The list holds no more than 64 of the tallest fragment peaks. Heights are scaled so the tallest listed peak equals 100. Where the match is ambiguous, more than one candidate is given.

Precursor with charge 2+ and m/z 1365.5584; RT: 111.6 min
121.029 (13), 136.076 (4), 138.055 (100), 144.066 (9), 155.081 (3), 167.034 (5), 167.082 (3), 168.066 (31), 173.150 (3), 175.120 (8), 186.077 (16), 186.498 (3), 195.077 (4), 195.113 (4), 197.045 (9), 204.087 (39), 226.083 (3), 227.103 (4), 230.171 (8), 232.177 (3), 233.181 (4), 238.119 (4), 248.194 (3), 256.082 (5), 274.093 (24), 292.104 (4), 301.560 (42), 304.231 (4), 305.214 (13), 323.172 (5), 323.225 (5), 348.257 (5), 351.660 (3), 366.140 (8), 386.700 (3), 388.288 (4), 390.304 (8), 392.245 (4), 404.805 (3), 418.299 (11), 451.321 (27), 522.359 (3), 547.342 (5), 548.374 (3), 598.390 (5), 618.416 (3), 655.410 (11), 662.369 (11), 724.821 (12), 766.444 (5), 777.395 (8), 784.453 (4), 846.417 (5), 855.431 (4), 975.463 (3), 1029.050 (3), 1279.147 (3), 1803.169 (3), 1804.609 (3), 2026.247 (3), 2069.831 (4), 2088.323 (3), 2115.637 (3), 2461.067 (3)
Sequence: [+304.2071]-LEDDS[+79.9663]EES[+79.9663]DAEFDEGFK[+304.2071] (very likely, 90%)
Molecular formula: C98[13C]14H168N20[15N]4O50P2 | Calculated mass: 2729.1167 Da | Explained intensity: 20% | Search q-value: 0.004 | Protein's organism: Mus musculus | Neutral mass: 2729.102 Da | Order not shown by the fragments: S5-D13
Peak labels: intact tag (305.214); a1 (390.304); b1 (418.299); y1 (451.321); b2 (547.342); y2 (598.390); y3 (655.410); b3 (662.369); y4-H2O (766.444); b4 (777.395); y4 (784.453); b5-H3PO4 (846.417); b6-H3PO4 (975.463)

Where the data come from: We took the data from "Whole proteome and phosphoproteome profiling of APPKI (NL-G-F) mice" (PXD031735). Organism of origin: Mus musculus. Sample details: material: brain. The proteins were cleaved with trypsin. The measurements used Q Exactive HF as the mass spectrometer and HCD for fragmentation.